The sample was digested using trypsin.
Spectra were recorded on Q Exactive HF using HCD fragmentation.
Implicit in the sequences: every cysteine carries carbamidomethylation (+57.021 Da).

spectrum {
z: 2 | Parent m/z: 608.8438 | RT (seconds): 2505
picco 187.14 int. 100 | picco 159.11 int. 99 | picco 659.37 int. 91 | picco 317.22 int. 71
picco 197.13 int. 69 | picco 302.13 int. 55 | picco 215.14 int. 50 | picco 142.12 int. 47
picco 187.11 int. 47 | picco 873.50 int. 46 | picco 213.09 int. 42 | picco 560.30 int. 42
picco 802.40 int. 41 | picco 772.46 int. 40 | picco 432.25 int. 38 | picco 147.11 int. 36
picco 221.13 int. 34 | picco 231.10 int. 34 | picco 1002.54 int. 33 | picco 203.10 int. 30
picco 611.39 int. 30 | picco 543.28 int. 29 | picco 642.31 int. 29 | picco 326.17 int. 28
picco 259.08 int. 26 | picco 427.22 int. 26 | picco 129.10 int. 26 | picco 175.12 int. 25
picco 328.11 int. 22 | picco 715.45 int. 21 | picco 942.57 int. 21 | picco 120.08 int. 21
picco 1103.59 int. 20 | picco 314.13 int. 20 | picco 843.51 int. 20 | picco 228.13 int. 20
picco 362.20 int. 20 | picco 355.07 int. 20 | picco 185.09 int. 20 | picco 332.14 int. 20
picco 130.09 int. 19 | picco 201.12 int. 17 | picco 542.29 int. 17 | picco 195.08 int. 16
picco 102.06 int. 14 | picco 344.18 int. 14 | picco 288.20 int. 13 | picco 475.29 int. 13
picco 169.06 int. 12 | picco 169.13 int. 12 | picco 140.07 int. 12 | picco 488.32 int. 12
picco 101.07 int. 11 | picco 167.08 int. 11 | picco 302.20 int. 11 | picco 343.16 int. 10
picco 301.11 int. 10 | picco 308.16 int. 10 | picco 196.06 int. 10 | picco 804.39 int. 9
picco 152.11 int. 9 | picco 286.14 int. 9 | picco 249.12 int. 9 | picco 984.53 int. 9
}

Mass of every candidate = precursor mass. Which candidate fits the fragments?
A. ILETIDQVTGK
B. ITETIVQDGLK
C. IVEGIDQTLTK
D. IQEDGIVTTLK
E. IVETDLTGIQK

Answer: B

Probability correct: 0.99
Interpreted peaks: 147.11 [y1], 317.22 [y3], 432.25 [y4], 560.30 [y5], 659.37 [y6], 772.46 [y7], 873.50 [y8], 1002.54 [y9], 1103.59 [y10], 215.14 [b2], 344.18 [b3], 129.10 [y1-H2O], 130.09 [y1-NH3], 542.29 [y5-H2O], 543.28 [y5-NH3], 984.53 [y9-H2O], 197.13 [b2-H2O], 326.17 [b3-H2O], 427.22 [b4-H2O], 187.14 [a2], 203.10 [TE-CO internal], 213.09 [TE-H2O internal], 228.13 [VQ internal], 231.10 [TE internal], 286.14 [DGL internal], 301.11 [QDG internal], 314.13 [TET-H2O internal], 332.14 [TET internal], 343.16 [VQD internal], 101.07 [imm(Q)], 102.06 [imm(E)]